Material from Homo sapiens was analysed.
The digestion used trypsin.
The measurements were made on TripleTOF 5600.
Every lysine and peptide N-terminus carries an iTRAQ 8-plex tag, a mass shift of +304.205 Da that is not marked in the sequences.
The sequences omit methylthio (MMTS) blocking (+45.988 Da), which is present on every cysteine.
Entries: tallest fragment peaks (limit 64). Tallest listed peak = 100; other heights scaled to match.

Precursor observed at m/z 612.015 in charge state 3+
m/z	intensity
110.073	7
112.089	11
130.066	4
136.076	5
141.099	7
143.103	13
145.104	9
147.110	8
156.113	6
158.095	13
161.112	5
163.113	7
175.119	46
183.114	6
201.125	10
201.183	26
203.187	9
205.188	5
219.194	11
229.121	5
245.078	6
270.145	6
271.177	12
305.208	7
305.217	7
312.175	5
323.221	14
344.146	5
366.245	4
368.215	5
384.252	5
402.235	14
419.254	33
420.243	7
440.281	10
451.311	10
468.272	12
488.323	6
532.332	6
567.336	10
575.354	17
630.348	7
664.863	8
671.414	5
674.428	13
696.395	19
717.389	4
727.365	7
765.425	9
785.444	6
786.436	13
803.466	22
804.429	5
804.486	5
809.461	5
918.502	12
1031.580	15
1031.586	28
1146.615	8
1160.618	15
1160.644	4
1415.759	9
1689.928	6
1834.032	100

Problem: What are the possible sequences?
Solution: NLRDIDEVSSLLR 99%

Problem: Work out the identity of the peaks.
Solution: imm R-NH3 = 112.09, y1-NH3 = 158.10, y1 = 175.12, y2-NH3 = 271.18, DID internal = 344.15, b4²⁺ = 402.24, b1 = 419.25, y4 = 488.32, b2 = 532.33, y5 = 575.35, b8²⁺ = 630.35, b9-H2O²⁺ = 664.86, b3-NH3 = 671.41, y6 = 674.43, b10²⁺ = 717.39, b4-H2O = 785.44, b4-NH3 = 786.44, b4 = 803.47, y8 = 918.50, b6 = 1031.58, y10 = 1146.62, b7 = 1160.62, y12 = 1415.76, prec = 1834.03